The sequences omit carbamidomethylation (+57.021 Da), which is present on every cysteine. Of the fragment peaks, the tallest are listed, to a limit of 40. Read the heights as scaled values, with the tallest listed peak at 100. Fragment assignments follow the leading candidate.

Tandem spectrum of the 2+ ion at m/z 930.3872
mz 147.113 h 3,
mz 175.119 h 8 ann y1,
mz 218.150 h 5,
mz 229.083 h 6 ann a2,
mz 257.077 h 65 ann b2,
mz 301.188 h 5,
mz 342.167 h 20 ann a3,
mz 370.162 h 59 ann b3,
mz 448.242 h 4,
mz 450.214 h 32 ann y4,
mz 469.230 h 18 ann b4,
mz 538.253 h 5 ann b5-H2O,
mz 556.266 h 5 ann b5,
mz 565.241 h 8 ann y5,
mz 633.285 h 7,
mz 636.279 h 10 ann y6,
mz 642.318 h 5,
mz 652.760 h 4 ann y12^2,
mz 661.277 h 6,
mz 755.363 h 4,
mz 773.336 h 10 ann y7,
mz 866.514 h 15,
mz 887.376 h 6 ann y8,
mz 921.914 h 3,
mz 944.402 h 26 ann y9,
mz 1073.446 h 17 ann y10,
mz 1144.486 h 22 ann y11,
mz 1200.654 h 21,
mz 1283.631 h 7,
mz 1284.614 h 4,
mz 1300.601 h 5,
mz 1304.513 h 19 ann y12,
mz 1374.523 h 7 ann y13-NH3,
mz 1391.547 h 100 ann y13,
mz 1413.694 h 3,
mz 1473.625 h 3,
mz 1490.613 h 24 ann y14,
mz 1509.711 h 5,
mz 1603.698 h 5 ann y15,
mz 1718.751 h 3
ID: [Delta:H(2)C(2)]-DDLVSCAEGNHADSGMR
Estimated probability: 90%
PTMs: an acetaldehyde adduct on the N-terminus
Precursor error: +1.3 ppm
Intensity explained: 81%
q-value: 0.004
Source protein: DUF2795 domain-containing protein (SRIMR7_08380, A0ABY3YW40)

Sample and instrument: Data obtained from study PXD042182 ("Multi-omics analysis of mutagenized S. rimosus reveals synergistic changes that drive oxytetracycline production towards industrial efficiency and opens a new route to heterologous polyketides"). Sample species: Streptomyces rimosus subsp. rimosus. Sample details: material: cells. The protein sample was treated with trypsin for digestion. Source instrument: Q Exactive HF. These are deconvoluted peaks, so an ion of higher charge, the precursor included, can appear at its 1+ m/z.